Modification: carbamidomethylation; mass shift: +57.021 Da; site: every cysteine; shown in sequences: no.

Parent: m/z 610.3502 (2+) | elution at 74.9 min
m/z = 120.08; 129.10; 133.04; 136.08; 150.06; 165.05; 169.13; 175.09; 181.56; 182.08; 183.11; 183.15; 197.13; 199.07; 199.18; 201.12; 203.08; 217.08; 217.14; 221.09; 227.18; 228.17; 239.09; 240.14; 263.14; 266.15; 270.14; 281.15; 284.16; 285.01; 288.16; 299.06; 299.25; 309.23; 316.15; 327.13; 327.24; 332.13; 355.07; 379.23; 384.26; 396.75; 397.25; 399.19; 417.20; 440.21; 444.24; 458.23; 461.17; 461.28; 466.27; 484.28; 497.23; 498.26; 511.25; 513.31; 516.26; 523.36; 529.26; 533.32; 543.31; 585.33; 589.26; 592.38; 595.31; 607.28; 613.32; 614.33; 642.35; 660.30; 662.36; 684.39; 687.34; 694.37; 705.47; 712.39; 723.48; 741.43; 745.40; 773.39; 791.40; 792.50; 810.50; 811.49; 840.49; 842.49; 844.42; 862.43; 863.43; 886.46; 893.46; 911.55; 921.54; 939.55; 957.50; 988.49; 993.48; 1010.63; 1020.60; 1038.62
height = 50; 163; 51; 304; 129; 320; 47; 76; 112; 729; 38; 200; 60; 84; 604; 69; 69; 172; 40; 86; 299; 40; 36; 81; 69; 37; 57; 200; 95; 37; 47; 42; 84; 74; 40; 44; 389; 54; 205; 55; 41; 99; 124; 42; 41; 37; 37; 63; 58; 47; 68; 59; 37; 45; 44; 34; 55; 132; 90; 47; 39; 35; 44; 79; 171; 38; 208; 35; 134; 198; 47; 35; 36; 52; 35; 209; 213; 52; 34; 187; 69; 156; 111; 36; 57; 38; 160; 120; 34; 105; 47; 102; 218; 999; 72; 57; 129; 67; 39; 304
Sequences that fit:
  KVVPVSLSEVY (0.99)
Mods: none; Formula: C57H94N12O17; Calculated monoisotopic mass: 1218.6860 Da; Precursor mass error: -0.1 ppm; Backbone bonds with an ion: 7 of 10; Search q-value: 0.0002; Protein: Protein TANC2 (TANC2, Q9HCD6); Residues: 677-687; Order taken from the database: K1-V2, P4-V5, S6-L7
Fragment matches:
  182.08 y1
  281.15 y2
  497.23 y4
  893.46 y8
  228.17 b2
  327.24 b3
  523.36 b5
  723.48 b7
  810.50 b8
  939.55 b9
  1038.62 b10
  309.23 b3-H2O
  592.38 b6-H2O
  705.47 b7-H2O
  792.50 b8-H2O
  396.75 b8-H2O²⁺
  397.25 b8-NH3²⁺
  921.54 b9-H2O
  461.28 b9-H2O²⁺
  1020.60 b10-H2O
  299.25 a3
  911.55 a9
  1010.63 a10
  266.15 PVS-H2O internal
  270.14 SLS-H2O internal
  284.16 PVS internal
  288.16 SLS internal
  316.15 SEV internal
  417.20 SLSE internal
  484.28 PVSLS internal
  613.32 PVSLSE internal
  136.08 immonium Y

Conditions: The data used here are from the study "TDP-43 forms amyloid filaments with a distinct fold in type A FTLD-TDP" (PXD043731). The biological source of the sample is Homo sapiens. Digestion: chymotrypsin. Fragmentation was carried out by HCD, with Orbitrap Eclipse as the instrument.